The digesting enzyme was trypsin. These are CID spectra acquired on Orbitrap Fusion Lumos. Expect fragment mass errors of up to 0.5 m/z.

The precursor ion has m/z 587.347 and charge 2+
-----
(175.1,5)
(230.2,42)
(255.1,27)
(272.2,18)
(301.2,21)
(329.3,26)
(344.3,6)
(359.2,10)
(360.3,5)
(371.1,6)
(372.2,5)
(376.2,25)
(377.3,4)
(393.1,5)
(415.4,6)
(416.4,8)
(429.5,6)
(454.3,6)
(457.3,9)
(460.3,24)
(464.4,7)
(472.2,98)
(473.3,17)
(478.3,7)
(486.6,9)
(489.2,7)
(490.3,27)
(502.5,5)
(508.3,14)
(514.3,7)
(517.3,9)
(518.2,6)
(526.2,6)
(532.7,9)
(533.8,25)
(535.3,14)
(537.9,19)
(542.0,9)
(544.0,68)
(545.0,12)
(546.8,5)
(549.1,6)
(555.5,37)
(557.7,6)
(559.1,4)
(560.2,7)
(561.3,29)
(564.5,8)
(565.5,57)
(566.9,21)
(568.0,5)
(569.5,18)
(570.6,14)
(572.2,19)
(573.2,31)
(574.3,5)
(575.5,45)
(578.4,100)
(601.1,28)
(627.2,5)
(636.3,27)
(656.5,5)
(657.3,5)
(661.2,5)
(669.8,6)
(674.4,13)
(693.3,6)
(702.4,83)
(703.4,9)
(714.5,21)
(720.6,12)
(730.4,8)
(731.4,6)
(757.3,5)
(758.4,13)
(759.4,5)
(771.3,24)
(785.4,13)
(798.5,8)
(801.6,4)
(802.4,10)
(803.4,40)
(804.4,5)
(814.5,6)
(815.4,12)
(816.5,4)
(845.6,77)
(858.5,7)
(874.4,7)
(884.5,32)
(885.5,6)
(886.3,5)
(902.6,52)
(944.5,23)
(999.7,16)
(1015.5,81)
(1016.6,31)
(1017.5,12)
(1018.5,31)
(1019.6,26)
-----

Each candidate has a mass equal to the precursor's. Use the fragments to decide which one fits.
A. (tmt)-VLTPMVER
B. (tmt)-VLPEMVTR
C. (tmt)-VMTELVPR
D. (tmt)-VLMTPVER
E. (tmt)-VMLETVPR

Answer: E
Tally of matched b and y ions: 6 for A, 4 for B, 11 for C, 9 for D and 15 for E.

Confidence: firm
Fragment ions:
precursor-H2O++: 578.4
y4: 472.2
b4: 702.4
y7: 845.6
b6: 902.6
b5: 803.4
b6-H2O: 884.5
b3: 573.2
y2-NH3: 255.1
b1: 329.3
b2: 460.3
y6: 714.5
a1 or y5++: 301.2
y2: 272.2
y4 13C: 473.3
b7: 999.7
b5-H2O: 785.4
b4 13C: 703.4
y4-H2O: 454.3
y3: 371.1
b6-H2O 13C: 885.5
b3 13C: 574.3
y1: 175.1
b5 13C: 804.4